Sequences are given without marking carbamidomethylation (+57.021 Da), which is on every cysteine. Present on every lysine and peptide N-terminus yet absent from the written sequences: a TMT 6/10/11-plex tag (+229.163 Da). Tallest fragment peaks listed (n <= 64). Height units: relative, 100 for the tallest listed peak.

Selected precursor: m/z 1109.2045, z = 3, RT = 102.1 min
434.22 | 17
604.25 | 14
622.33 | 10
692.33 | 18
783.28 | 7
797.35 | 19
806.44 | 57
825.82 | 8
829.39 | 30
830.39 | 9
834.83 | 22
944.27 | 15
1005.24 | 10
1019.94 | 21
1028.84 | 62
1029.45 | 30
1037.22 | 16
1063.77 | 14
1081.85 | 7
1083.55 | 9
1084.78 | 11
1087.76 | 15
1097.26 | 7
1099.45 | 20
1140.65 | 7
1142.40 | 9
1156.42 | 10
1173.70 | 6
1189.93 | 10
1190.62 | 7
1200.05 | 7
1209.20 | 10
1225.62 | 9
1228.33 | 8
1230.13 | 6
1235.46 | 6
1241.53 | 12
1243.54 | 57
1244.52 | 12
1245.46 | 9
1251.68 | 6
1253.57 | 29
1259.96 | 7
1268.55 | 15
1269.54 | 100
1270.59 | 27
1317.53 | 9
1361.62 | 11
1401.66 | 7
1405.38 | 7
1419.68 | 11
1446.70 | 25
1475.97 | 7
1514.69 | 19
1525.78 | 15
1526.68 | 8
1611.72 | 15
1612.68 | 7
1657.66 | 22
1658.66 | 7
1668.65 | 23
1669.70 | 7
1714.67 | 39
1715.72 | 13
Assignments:
692.33	y6
829.39	y7
1243.54	y11
622.33	y11 2+
1401.66	y13
1514.69	y14
1611.72	y15
806.44	y15 2+
1668.65	y16
834.83	y16 2+
1028.84	y20 2+
1361.62	y27 2+
1446.70	y29 2+
434.22	b2
604.25	b4
1099.45	b9
1156.42	b10
1269.54	b11
1526.68	b14
1657.66	b15
1714.67	b16
1142.40	b22 2+
1317.53	b25 2+
1419.68	b27 2+
1475.97	b28 2+
1525.78	b29 2+
1225.62	y11-H2O
797.35	y15-H2O 2+
825.82	y16-H2O 2+
1019.94	y20-H2O 2+
1251.68	b11-H2O
1241.53	a11
944.27	y8 or y18 2+
1244.52	y11 isotope
1270.59	b11 isotope
1612.68	y15 isotope
1658.66	b15 isotope
1669.70	y16 isotope
1715.72	b16 isotope
Peptide matches:
1. GFP(+15.99)GP(+15.99)P(+15.99)GPDGLP(+15.99)GSMGPP(+15.99)GTP(+15.99)SVDHGFLVTR [about even, 40%]
2. GFP(+15.99)GPP(+15.99)GP(+15.99)DGLP(+15.99)GSMGPP(+15.99)GTP(+15.99)SVDHGFLVTR [less likely, 30%]
3. anything else [less likely, 30%]
Neutral mass: 3324.592 Da

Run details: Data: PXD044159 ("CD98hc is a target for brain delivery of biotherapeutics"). This one is from Homo sapiens. The protease used was trypsin. Note that the data were acquired on Orbitrap Fusion with CID fragmentation. Fragment tolerance: 0.5 m/z.